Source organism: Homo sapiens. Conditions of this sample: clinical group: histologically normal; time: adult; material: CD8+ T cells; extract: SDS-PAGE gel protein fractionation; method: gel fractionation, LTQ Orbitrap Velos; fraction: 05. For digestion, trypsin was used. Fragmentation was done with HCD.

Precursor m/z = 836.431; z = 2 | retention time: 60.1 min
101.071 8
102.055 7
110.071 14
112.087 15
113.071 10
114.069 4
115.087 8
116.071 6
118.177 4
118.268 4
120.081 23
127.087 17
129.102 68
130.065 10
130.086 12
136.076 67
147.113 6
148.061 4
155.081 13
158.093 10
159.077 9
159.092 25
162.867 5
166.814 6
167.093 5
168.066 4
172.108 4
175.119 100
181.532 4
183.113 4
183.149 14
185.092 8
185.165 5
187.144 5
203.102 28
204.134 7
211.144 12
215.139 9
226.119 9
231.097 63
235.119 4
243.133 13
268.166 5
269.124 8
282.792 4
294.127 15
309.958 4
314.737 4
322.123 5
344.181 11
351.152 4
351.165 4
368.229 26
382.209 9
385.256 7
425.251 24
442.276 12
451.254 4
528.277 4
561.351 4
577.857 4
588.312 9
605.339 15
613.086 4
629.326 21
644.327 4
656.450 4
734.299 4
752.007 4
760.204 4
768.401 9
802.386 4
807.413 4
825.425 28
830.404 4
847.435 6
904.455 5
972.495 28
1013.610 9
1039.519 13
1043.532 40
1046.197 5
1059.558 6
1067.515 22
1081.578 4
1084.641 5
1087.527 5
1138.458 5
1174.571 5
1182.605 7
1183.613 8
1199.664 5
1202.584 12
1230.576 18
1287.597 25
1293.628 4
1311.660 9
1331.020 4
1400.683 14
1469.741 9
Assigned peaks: 175.119: y1 +R; 385.256: y3 +PL; 442.276: y4 +G; 605.339: y5 +Y; 768.401: y6 +Y; 825.425: y7 +G; 972.495: y8 +F; 1043.532: y9 +A; 231.097: b2 +TE; 344.181: b3 +L; 629.326: b5 +ER; 847.435: b7 +AF; 904.455: b8 +G; 1067.515: b9 +Y; 1230.576: b10 +Y; 1287.597: b11 +G; 158.093: y1-NH3; 368.229: y3-NH3; 425.251: y4-NH3; 588.312: y5-NH3; 1182.605: y10-NH3; 1311.660: y11-NH3; 830.404: b7-NH3; 203.102: a2; 1039.519: a9; 1202.584: a10; 127.087: internal-GP-CO; 155.081: internal-GP; 183.149: internal-PL-CO; 211.144: internal-PL; 215.139: internal-EL-CO; 243.133: internal-EL; 268.166: internal-GPL; 528.277: internal-ELER; 102.055: imm(E); 112.087: imm(R-NH3); 120.081: imm(F); 136.076: imm(Y); 1183.613: y10-NH3+i
Assignment: TELERAFGYYGPLR - confident
Modified residues: none
Calculated mass: 1670.8417 Da
Source protein: Serine/arginine-rich splicing factor 3 (SRSF3, P84103)
Protein's organism: Homo sapiens
Measured neutral mass: 1670.847 Da